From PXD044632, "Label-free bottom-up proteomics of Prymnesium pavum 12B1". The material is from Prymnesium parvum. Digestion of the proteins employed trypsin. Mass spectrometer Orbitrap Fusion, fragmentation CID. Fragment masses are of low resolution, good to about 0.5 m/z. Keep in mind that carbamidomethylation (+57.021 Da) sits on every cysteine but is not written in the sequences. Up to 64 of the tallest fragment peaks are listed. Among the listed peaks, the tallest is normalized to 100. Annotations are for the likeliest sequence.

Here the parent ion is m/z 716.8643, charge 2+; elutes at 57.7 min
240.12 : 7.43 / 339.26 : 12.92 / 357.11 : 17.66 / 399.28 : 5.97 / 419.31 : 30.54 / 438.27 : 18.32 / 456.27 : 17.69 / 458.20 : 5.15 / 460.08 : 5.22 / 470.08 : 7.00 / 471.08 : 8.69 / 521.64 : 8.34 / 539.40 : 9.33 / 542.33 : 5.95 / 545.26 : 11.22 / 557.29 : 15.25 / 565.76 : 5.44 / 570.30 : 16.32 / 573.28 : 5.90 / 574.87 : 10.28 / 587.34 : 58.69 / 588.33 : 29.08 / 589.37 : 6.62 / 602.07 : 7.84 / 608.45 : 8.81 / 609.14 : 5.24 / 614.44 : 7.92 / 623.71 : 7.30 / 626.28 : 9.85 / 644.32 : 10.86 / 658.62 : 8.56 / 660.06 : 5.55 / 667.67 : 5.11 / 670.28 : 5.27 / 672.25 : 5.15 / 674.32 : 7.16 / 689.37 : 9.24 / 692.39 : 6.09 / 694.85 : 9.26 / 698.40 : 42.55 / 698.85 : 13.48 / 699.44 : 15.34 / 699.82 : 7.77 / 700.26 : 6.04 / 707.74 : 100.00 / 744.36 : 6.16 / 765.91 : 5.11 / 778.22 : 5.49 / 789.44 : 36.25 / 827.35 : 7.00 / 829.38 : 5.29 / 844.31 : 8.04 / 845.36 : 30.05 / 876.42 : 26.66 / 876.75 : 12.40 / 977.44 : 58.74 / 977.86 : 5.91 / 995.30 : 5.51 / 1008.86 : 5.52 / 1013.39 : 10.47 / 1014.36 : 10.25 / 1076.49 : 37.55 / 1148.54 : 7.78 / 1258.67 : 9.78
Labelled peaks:
* 545.26 = y4
* 674.32 = y5
* 789.44 = y6
* 876.42 = y7
* 977.44 = y8
* 1076.49 = y9
* 357.11 = b4
* 456.27 = b5
* 557.29 = b6
* 644.32 = b7
* 1258.67 = b12
* 399.28 = y3-NH3
* 240.12 = b3-H2O
* 339.26 = b4-H2O
* 438.27 = b5-H2O
* 539.40 = b6-H2O
* 626.28 = b7-H2O
* 707.74 = p-H2O^2
Proposed sequence: AVSVVTSDEEQLR (confident)
Modifications: none
Molecular formula: C59H101N17O24
Source protein: RNA helicase (AB1Y20_022826, A0AB34JC04)
Position in protein: 497-509
Measured neutral mass: 1431.714 Da
Order taken from the database: A1-V4, E10-L12